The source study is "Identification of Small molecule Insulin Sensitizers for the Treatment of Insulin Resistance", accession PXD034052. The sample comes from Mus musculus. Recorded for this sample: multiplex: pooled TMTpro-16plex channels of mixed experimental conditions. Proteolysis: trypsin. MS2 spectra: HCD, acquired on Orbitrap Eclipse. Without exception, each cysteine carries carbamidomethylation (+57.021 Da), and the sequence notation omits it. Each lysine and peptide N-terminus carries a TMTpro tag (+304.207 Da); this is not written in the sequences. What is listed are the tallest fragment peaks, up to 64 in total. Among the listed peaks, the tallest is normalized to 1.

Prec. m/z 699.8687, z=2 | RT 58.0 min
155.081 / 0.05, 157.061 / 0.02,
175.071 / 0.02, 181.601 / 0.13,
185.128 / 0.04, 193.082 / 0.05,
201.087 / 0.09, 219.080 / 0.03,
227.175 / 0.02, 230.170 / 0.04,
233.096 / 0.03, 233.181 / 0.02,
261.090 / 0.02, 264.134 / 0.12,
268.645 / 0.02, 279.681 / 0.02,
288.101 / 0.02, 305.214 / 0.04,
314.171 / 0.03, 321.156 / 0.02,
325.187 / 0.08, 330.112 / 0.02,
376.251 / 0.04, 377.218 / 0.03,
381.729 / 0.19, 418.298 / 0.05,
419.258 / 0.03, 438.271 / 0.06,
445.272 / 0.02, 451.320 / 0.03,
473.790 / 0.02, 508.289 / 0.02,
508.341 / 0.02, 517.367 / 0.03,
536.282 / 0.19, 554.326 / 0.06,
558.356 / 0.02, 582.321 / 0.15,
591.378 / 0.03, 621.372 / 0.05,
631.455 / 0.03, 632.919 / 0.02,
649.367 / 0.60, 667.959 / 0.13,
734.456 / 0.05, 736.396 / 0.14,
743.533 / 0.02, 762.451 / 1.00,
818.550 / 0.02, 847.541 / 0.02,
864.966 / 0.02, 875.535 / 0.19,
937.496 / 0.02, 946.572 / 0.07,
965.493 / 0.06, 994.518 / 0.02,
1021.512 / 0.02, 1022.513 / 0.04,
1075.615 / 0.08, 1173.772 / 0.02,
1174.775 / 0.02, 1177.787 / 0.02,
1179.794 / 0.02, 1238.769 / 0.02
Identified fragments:
- 193.082: y2
- 376.251: b1
- 536.282: b2
- 649.367: b3
- 762.451: b4
- 875.535: b5
- 946.572: b6
- 1075.615: b7
- 175.071: y2-H2O
- 508.289: a2
- 621.372: a3
- 734.456: a4
- 847.541: a5
- 185.128: int. IA
- 201.087: int. AE
- 219.080: int. MS
- 227.175: int. LL
- 233.096: int. EM-CO
- 261.090: int. EM
- 314.171: int. IAE
- 305.214: cleaved tag
Best candidate: ACLLIAEMSS
ID confidence: very strong, 99%
Competing matches: none close
Modifications: only the fixed ones; Chemical formula: C53[13C]7H104N12[15N]2O19S2; Bonds covered: 8 of 9; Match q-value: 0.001; Species: Mus musculus; Measured neutral mass: 1397.723 Da; Residues the ladder does not order: none